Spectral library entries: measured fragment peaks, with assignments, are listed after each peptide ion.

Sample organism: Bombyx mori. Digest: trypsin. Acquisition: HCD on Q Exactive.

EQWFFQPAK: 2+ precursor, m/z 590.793
(84.045, 28.8) imm(E-H2O)
(84.081, 3.4) imm(K-NH3)
(86.097, 24.4)
(101.071, 14.3) imm(Q)
(102.055, 16.9) a1
(111.557, 3.6)
(120.081, 30.1) imm(F)
(129.066, 43.4)
(129.103, 14.2) y1-H2O
(130.085, 3.6) y1-NH3
(147.077, 15.2)
(147.112, 28.4) y1
(159.091, 89.2) imm(W)
(159.252, 3.4)
(165.077, 5.3)
(169.097, 4.7) int PA
(170.059, 5.6)
(173.128, 16.7)
(187.087, 4.8)
(187.145, 21.7)
(195.076, 4.8)
(212.103, 8.3)
(216.639, 4.0)
(218.150, 8.0) y2
(223.072, 8.0)
(240.097, 35.5) b2-H2O
(243.134, 4.2)
(258.109, 20.2) b2
(269.443, 3.7)
(276.134, 5.3) int FQ
(291.118, 6.6)
(301.311, 3.4)
(306.161, 18.8) int WF-CO
(315.202, 100.0) y3
(321.131, 30.7)
(334.156, 7.9) int WF
(347.094, 5.7)
(389.183, 6.6)
(425.249, 7.0) y4-H2O
(426.036, 3.7)
(426.177, 20.4) b3-H2O
(426.235, 18.0) y4-NH3
(444.190, 4.7) b3
(446.259, 4.2)
(481.222, 4.2) int WFF
(522.274, 3.9)
(643.520, 4.1)
(712.952, 3.7)
(726.760, 4.1)
(737.395, 24.8) y6
(860.722, 4.1)
(923.470, 13.5) y7
(1105.721, 4.2)
Match probability: 98%